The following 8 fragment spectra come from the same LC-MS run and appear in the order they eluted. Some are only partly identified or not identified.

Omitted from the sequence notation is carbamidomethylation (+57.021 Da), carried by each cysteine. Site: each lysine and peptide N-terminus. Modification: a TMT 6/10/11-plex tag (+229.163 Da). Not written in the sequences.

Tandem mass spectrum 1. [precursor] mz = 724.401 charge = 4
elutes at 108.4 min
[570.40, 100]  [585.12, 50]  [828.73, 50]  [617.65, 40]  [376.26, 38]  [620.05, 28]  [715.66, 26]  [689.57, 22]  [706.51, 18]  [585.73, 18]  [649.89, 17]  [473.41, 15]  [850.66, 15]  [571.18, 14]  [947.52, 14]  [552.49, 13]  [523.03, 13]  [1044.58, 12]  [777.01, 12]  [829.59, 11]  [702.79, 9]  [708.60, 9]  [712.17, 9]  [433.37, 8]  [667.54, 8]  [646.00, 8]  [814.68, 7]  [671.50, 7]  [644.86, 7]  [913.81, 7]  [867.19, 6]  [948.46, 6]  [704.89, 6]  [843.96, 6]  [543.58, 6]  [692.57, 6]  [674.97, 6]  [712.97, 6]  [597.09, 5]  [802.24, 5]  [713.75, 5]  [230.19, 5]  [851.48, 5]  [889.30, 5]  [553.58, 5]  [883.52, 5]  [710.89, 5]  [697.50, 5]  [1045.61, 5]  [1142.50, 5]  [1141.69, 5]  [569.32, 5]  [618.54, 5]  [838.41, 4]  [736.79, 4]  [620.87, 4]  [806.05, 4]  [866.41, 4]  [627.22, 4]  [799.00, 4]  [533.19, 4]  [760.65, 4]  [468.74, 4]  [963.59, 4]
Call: SRPPEERPPGLPLPPPPPSSSAVFR with an M+1 precursor
Reliability: 0.40
Alternative assignments: anything else [0.60]
Marked peaks: b3 570.40, b14³⁺ 585.12, b13²⁺ 828.73, b15³⁺ 617.65, y12²⁺ 620.05, b16³⁺ 649.89, b2 473.41, y9 947.52, b3-H2O 552.49, y10²⁺ 523.03, y10 1044.58, y9 isotope 948.46, b3-H2O isotope 553.58, y10 isotope 1045.61, y11 1141.69

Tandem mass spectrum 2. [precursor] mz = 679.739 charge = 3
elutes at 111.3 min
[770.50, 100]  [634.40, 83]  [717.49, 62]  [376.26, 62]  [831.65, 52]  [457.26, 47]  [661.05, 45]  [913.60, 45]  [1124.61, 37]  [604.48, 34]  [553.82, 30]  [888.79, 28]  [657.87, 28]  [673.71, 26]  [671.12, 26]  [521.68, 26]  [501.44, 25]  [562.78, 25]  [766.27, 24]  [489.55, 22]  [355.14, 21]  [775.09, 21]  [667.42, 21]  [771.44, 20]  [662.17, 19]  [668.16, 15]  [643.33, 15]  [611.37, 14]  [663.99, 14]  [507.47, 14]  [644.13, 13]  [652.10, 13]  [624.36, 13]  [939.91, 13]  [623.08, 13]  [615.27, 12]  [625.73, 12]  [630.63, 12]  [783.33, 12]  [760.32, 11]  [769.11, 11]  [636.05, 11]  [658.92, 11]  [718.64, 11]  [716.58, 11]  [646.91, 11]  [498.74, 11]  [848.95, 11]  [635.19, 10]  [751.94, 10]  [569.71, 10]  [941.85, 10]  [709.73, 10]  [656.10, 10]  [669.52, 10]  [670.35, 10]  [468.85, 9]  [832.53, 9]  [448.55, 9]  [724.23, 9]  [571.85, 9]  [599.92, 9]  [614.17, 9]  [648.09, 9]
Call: ATVPATPEQPVLDLK
Reliability: 0.99
Residues the ladder does not order: A1-V3, P4-A5, P7-E8
Marked peaks: b6 770.50, y9²⁺ 634.40, y4 717.49, y1 376.26, b14²⁺ 831.65, y6²⁺ 457.26, b11²⁺ 661.05, y6 913.60, b9 1124.61, y3 604.48, b9-H2O²⁺ 553.82, b3 501.44, b9²⁺ 562.78, b13²⁺ 775.09, b6 isotope 771.44, b10²⁺ 611.37, y12²⁺ 769.11, y4 isotope 718.64, b8²⁺ 498.74, b5 669.52

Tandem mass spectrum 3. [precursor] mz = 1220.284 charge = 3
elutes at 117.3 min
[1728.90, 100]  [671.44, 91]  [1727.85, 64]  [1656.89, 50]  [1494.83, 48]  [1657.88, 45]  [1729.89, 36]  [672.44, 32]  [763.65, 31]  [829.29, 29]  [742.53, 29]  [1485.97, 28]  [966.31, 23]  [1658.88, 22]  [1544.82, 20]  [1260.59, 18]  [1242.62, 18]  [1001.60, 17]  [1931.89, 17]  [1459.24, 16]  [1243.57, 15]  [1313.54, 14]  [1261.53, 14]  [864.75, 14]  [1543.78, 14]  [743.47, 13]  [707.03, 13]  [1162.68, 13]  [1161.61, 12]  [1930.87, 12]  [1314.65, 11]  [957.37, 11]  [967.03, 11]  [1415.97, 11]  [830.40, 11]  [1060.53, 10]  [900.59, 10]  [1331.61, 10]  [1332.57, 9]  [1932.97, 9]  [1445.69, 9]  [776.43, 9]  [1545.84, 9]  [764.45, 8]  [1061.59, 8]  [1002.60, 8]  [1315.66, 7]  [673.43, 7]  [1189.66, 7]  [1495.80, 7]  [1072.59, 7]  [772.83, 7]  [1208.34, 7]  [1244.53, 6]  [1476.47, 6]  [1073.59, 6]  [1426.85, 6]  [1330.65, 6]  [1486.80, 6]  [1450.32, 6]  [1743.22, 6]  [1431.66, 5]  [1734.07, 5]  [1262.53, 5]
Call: VLSSCPQ[+0.9840]AGEATLLAPSTEAGGGLTCASAPQGTLR
Reliability: 0.85
Alternative assignments: anything else [0.15]
Source protein: DNA-directed RNA polymerase I subunit RPA34 (POLR1G, O15446)
Residues the ladder does not order: V1-C5, P6-A8, G9-A11, P16-A20, G23-L24, P30-L34
Marked peaks: b15 1728.90, y6 671.44, y34-H2O²⁺ 1656.89, b29²⁺ 1494.83, b15 isotope 1729.89, y6 isotope 672.44, y7 742.53, b29-H2O²⁺ 1485.97, y20²⁺ 966.31, b13 1544.82, b10-NH3 1242.62, y21²⁺ 1001.60, y20 isotope 1931.89, b28²⁺ 1459.24, b10-NH3 isotope 1243.57, y7 isotope 743.47, y11 1161.61, y20 1930.87, b27²⁺ 1415.97, y10 1060.53, y9 900.59, y13 1331.61, y13 isotope 1332.57, y15 1445.69, b5 776.43, b13 isotope 1545.84, y10 isotope 1061.59, b8 1073.59, b11 1330.65, b28-H2O²⁺ 1450.32, b34²⁺ 1743.22, b12 1431.66, b34-H2O²⁺ 1734.07

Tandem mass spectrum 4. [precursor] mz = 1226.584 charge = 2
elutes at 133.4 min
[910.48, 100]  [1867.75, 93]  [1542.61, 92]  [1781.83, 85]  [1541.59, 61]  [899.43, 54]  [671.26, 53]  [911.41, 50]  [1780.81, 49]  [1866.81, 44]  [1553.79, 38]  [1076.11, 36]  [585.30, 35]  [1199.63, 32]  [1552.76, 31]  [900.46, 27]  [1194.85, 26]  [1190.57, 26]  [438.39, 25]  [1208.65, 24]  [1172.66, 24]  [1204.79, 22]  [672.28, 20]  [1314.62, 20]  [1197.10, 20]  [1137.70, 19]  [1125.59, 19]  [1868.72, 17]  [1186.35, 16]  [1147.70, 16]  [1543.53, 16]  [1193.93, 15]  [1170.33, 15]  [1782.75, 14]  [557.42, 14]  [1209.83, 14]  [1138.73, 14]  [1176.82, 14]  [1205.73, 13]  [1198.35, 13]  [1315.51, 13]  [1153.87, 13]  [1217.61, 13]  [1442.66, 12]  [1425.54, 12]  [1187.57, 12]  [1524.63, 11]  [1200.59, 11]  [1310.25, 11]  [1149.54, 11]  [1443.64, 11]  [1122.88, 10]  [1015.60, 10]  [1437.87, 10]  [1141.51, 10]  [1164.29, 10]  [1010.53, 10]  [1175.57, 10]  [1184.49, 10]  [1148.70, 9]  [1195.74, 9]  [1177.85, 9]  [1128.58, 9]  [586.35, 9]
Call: AHFPLDVQWNDLDYMDSR with an M+1 precursor
Reliability: 0.99
Source protein: Lysosomal alpha-glucosidase (GAA, P10253)
Residues the ladder does not order: P4-D6, L12-D13, Y14-R18
Marked peaks: b6 910.48, y12 1541.59, y7 899.43, y5 671.26, b6 isotope 911.41, b13 1780.81, y15 1866.81, y17²⁺ 1076.11, b3 585.30, b11 1552.76, y7 isotope 900.46, b2 438.39, y5 isotope 672.28, y10 1314.62, b8 1137.70, a3 557.42, b8 isotope 1138.73, y10 isotope 1315.51, y11 1442.66, y11-NH3 1425.54, y12-NH3 1524.63, y11 isotope 1443.64, b10 1437.87, y9 1128.58, b3 isotope 586.35

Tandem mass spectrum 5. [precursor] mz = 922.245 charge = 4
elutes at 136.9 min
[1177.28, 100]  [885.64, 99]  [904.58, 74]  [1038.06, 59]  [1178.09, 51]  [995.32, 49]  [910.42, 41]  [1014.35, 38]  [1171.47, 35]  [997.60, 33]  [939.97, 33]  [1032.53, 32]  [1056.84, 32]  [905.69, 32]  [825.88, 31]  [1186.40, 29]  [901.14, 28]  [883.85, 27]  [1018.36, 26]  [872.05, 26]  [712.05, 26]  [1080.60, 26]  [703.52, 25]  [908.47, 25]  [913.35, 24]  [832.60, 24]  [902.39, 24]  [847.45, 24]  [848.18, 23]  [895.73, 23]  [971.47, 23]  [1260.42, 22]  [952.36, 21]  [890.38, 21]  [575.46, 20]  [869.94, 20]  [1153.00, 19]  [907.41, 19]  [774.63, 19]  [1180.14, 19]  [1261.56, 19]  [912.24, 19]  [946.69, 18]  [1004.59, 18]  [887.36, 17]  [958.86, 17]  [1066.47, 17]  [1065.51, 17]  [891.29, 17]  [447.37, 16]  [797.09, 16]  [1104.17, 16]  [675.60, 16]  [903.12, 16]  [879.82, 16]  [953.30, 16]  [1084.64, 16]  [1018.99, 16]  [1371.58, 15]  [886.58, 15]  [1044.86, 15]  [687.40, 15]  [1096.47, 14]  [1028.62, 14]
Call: NKSEDSTKDDIDLDALAAEIEGAGAAK plus a sodium ion in place of a proton (+21.982 Da), site not determined
Reliability: 0.90
Source protein: Eukaryotic translation initiation factor 5B (EIF5B, O60841)
Marked peaks: y22³⁺ 885.64, b10²⁺ 904.58, b23³⁺ 1038.06, b21³⁺ 995.32, b22³⁺ 1014.35, y18²⁺ 997.60, y17²⁺ 939.97, b5 1032.53, b24³⁺ 1056.84, y15²⁺ 825.88, y16²⁺ 883.85, y13²⁺ 712.05, y6 703.52, y7 832.60, b17²⁺ 1260.42, y4 575.46, a5 1004.59, y2 447.37, b19²⁺ 1371.58, y9 1096.47

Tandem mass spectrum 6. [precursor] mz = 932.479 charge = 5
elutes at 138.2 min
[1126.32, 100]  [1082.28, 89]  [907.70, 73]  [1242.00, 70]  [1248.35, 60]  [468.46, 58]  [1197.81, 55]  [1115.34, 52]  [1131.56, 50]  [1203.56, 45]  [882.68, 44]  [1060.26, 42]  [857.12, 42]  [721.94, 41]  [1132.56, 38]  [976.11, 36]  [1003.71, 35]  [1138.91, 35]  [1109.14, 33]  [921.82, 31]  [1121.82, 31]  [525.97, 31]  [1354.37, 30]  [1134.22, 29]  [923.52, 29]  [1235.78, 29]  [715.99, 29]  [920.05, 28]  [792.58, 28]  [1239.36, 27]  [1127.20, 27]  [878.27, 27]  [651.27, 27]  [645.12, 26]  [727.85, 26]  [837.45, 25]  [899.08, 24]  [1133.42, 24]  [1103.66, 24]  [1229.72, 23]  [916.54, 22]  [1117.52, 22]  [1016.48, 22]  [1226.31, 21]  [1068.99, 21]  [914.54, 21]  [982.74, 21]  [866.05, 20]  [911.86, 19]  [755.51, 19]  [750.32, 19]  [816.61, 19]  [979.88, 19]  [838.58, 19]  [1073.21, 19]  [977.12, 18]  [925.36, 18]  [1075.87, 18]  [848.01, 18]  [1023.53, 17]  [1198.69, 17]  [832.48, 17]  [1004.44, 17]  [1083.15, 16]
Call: EEAQSLEDLAGFKELFQTPDHTEESTTDDKTTK with an M+1 precursor
Reliability: 0.80
Alternative assignments: EEAQSLEDLAGFKELFQ[+0.9840]TPDHTEESTTDDKTTK [0.05]
Source protein: Proliferation marker protein Ki-67 (MKI67, P46013)
Marked peaks for the leading candidate: y15²⁺ 1082.28, y12²⁺ 907.70, b18²⁺ 1248.35, y4²⁺ 468.46, b17²⁺ 1197.81, y23³⁺ 1115.34, b8 1131.56, b28³⁺ 1203.56, b15²⁺ 1060.26, y11²⁺ 857.12, y13²⁺ 976.11, b14²⁺ 1003.71, y24³⁺ 1138.91, y5²⁺ 525.97, b20²⁺ 1354.37, b18-H2O²⁺ 1239.36, b7 1016.48, b22³⁺ 982.74, y16³⁺ 755.51

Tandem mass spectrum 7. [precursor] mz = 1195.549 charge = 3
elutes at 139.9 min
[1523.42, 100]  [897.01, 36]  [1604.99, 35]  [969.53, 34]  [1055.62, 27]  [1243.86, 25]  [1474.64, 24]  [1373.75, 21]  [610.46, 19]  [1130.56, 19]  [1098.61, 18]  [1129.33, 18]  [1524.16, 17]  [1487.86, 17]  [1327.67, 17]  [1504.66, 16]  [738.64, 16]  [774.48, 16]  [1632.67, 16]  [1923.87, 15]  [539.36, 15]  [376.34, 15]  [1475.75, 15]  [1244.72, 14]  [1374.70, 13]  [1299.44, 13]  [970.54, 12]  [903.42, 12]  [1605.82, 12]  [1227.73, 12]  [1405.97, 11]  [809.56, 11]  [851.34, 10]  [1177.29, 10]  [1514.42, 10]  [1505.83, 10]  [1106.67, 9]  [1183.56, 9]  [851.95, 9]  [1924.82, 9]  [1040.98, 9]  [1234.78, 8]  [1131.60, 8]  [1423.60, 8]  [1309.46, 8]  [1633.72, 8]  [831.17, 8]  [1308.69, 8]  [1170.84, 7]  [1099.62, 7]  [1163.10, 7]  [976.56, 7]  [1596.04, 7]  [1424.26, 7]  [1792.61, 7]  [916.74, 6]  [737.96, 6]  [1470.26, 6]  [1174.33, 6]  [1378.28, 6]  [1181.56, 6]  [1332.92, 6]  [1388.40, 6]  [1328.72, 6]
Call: EGTSAVENLNEMQCMWFQTECAQAYK with an M+1 precursor
Reliability: 0.75
Alternative assignments: EGTSAVENLNEMQ[+0.9840]CMWFQTECAQAYK [0.10]; anything else [0.15]
Source protein: N-alpha-acetyltransferase 15, NatA auxiliary subunit (NAA15, Q9BXJ9)
Marked peaks for the leading candidate: b24²⁺ 1523.42, b14²⁺ 897.01, b25²⁺ 1604.99, y6 969.53, b16²⁺ 1055.62, b19²⁺ 1243.86, y10 1474.64, b11 1373.75, y3 610.46, b9 1130.56, y7 1098.61, b17²⁺ 1129.33, b23²⁺ 1487.86, y9 1327.67, b12 1504.66, y4 738.64, b6 774.48, b13 1632.67, b15 1923.87, y2 539.36, y1 376.34, y10 isotope 1475.75, b11 isotope 1374.70, y6 isotope 970.54, b7 903.42, y17²⁺ or b10-NH3 1227.73, y20²⁺ 1405.97, y5 809.56, b24-H2O²⁺ 1514.42, b12 isotope 1505.83, b15 isotope 1924.82, b19-H2O²⁺ 1234.78, b9 isotope 1131.60, b22²⁺ 1423.60, b13 isotope 1633.72, y11²⁺ 831.17, y16²⁺ 1170.84, y7 isotope 1099.62, y13²⁺ 976.56, b14 1792.61, y10²⁺ 737.96, y8-H2O 1181.56, b21²⁺ 1388.40, y9 isotope 1328.72

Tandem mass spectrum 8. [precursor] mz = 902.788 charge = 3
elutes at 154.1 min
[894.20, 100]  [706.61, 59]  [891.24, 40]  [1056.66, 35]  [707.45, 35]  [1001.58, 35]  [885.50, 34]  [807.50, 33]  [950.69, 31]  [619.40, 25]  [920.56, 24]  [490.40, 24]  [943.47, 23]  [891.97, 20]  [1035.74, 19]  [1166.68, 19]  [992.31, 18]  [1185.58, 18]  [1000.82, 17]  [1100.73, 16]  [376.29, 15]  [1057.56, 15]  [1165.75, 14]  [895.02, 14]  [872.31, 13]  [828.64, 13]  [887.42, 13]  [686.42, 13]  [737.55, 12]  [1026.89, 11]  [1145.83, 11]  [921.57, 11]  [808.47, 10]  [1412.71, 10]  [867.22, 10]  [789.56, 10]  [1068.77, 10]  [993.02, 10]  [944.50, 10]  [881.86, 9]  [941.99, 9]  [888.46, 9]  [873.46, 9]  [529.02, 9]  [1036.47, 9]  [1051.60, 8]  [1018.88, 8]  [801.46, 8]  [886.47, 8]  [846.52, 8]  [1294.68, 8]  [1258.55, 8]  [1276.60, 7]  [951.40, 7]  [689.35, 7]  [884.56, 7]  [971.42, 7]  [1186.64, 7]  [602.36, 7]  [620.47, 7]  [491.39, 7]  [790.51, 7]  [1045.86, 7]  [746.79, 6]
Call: N[+0.9840]NNIDAAIENIENMLTSENK
Reliability: 0.35
Alternative assignments: NNN[+0.9840]IDAAIENIENMLTSENK [0.30]; NN[+0.9840]NIDAAIENIENMLTSENK [0.30]
Source protein: Leucine-rich PPR motif-containing protein, mitochondrial (LRPPRC, P42704)
Marked peaks for the leading candidate: b14²⁺ 894.20, y4 or b11²⁺ 706.61, b8 1056.66, y5 807.50, b15²⁺ 950.69, y3 619.40, y6 920.56, y2 490.40, b7 943.47, b17-H2O²⁺ 1035.74, b9 1185.58, y1 376.29, b8 isotope 1057.56, y8 1165.75, b13²⁺ 828.64, b4 686.42, y6 isotope 921.57, y5 isotope 808.47, b11 1412.71, y5-H2O 789.56, b7 isotope 944.50, b8²⁺ 529.02, y7 1051.60, b5 801.46, y9 1294.68, y9-H2O 1276.60, y4-NH3 689.35, b9 isotope 1186.64, y3-NH3 602.36, y3 isotope 620.47, y2 isotope 491.39

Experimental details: The material is from Homo sapiens. Enzyme used for proteolysis: trypsin. Recorded with CID fragmentation (instrument: Orbitrap Fusion Lumos). Low-resolution MS/MS; allow 0.5 m/z on fragment masses.